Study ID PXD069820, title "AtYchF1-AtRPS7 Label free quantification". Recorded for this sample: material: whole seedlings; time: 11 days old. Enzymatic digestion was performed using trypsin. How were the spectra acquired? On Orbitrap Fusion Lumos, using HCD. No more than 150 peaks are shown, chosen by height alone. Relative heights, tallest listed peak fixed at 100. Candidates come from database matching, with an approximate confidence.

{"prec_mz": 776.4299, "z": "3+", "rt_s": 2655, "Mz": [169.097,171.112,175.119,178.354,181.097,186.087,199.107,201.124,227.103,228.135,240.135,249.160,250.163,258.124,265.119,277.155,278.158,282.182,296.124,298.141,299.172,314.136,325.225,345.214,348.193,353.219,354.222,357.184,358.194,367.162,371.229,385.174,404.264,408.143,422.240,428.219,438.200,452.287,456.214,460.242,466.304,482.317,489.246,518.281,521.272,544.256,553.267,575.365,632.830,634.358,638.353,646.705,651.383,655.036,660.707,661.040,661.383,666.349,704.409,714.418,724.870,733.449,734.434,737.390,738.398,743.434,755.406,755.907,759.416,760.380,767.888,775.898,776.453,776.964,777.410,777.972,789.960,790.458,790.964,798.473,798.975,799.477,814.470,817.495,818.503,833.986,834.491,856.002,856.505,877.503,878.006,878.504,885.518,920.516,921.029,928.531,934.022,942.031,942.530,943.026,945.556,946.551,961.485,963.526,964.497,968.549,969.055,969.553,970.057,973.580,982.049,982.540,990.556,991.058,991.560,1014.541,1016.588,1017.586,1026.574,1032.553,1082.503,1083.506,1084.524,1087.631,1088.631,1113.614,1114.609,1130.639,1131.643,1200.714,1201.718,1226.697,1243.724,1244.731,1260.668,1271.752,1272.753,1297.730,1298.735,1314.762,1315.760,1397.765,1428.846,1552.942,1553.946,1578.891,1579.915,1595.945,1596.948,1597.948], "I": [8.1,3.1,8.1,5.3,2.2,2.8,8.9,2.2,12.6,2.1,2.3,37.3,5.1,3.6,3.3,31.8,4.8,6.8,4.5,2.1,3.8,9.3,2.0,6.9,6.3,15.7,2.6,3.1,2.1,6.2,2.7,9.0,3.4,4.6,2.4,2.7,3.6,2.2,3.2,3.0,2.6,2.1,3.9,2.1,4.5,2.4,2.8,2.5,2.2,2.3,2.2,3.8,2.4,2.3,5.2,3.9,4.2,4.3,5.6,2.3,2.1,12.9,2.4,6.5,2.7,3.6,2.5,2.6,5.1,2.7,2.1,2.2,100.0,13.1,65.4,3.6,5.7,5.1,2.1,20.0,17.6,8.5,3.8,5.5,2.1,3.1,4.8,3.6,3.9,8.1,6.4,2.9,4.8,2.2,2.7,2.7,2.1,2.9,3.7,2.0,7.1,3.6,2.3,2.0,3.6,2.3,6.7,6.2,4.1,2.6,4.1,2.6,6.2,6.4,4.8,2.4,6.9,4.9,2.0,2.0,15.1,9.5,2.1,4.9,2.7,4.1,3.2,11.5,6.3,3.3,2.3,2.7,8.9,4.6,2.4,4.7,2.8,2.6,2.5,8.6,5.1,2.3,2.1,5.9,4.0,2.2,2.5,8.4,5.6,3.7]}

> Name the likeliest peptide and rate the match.
1. LYAPESAPALALNAQIEK[+43.0058]TKR (probable, 85%)
2. something unlisted (unlikely, 15%)

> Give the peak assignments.
169.097 [int AP] | 175.119 [y1+] | 186.087 [int NA] | 199.107 [int PE-CO] | 227.103 [int PE] | 228.135 [int LN] | 240.135 [int APA] | 249.160 [a2+] | 250.163 [a2+ M+1] | 277.155 [b2+] | 278.158 [b2+ M+1] | 282.182 [int PAL] | 296.124 [int PES-H2O] | 298.141 [int APE] | 299.172 [int ALN] | 314.136 [int PES] | 348.193 [b3+] | 353.219 [int APAL] | 354.222 [int APAL M+1] | 385.174 [int APES] | 404.264 [y3+] | 466.304 [int PALAL] | 553.267 [int PESAPA] | 575.365 [y4+] | 660.707 [y18+++] | 661.040 [y18+++ M+1] | 704.409 [y5+] | 714.418 [y12++] | 789.960 [y14-NH3++] | 790.458 [y14-NH3++ M+1] | 790.964 [y14-NH3++ M+2] | 798.473 [y14++] | 798.975 [y14++ M+1] | 799.477 [y14++ M+2] | 817.495 [y6+] | 818.503 [y6+ M+1] | 833.986 [y15++] | 834.491 [y15++ M+1] | 877.503 [y16++] | 878.006 [y16++ M+1] | 878.504 [y16++ M+2] | 928.531 [y7-NH3+] | 942.031 [y17++] | 942.530 [y17++ M+1] | 943.026 [y17++ M+2] | 945.556 [y7+] | 946.551 [y7+ M+1] | 982.049 [y18-NH3++] | 990.556 [y18++] | 991.058 [y18++ M+1] | 991.560 [y18++ M+2] | 1016.588 [y8+] | 1017.586 [y8+ M+1] | 1113.614 [y9-NH3+] | 1114.609 [y9-NH3+ M+1] | 1130.639 [y9+] | 1131.643 [y9+ M+1] | 1226.697 [y10-NH3+] | 1243.724 [y10+] | 1244.731 [y10+ M+1] | 1297.730 [y11-NH3+] | 1298.735 [y11-NH3+ M+1] | 1314.762 [y11+] | 1315.760 [y11+ M+1] | 1578.891 [y14-NH3+] | 1595.945 [y14+] | 1596.948 [y14+ M+1] | 1597.948 [y14+ M+2]